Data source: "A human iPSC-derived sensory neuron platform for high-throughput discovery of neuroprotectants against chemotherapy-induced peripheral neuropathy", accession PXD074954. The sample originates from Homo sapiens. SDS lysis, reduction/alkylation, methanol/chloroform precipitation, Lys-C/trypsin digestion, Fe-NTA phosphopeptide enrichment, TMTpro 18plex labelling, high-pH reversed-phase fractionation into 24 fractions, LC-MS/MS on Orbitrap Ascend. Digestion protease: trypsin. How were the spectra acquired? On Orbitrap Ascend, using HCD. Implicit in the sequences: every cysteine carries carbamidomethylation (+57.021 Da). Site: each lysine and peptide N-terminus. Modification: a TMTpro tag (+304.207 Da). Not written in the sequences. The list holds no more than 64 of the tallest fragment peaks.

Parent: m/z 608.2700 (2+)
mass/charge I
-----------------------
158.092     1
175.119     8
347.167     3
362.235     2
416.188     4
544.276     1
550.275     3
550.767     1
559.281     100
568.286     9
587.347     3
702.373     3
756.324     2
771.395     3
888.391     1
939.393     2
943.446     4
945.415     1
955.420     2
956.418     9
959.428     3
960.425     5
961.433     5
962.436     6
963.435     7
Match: GPQDS[+79.9663]GDR - 0.99
Molecular formula: C39[13C]7H76N13[15N]2O21P; Monoisotopic mass: 1214.5253 Da; Error: +0.1 ppm; Protein: CRACD-like protein (CRACDL, Q6NV74); Observed mass: 1214.525 Da
Peak labels: y1-NH3 158.092 | y1 175.119 | y3 347.167 | b1 362.235 | y4-H3PO4 416.188 | parent-H3PO4(2+) 559.281 | b3 587.347 | b4 702.373 | y7-H3PO4 756.324 | b5-H3PO4 771.395 | b7-H3PO4 943.446